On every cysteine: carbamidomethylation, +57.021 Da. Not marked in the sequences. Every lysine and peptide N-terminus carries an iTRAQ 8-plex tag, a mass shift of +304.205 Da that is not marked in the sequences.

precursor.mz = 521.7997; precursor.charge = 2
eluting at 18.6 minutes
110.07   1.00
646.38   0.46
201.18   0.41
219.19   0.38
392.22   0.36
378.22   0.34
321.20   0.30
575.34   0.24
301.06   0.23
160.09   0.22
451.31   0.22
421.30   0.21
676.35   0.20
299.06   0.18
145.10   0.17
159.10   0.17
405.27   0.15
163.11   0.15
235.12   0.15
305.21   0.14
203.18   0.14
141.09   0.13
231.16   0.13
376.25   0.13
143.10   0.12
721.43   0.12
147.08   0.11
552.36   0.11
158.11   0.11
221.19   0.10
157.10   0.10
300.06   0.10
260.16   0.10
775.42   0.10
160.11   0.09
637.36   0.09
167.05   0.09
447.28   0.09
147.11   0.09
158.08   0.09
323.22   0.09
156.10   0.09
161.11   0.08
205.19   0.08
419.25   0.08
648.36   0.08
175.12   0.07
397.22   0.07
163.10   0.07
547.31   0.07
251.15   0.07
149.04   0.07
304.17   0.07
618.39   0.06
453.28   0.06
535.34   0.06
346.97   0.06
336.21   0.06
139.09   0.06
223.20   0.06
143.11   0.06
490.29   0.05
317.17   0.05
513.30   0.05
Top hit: AAQAHLQ
How sure: high
Not ruled out: -
Elemental formula: C38[13C]7H75N14[15N]O13
Calculated mass: 1041.5874 Da
Explained intensity: 28%
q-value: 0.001
Source protein: Beta-thymosin 3 (C7M84_021315, A0A423U8V3)
Protein's organism: Penaeus vannamei
Measured neutral mass: 1041.585 Da
Termini: one end was not made by the enzyme
Order not shown by the fragments: none
Peaks accounted for: y1 at 147.08 | y2 at 260.16 | y3 at 397.22 | b1 at 376.25 | b2 at 447.28 | b3 at 575.34 | b4 at 646.38 | b5 2+ at 392.22 | a4 at 618.39 | imm H at 110.07

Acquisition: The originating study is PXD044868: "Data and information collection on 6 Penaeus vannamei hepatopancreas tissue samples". Organism(s): Penaeus vannamei. Sample conditions: material: hepatopancreas; treatment: white spot syndrome virus infection; time: 12 h post infection. Peptides were produced with trypsin as the protease. Spectra from Q Exactive HF.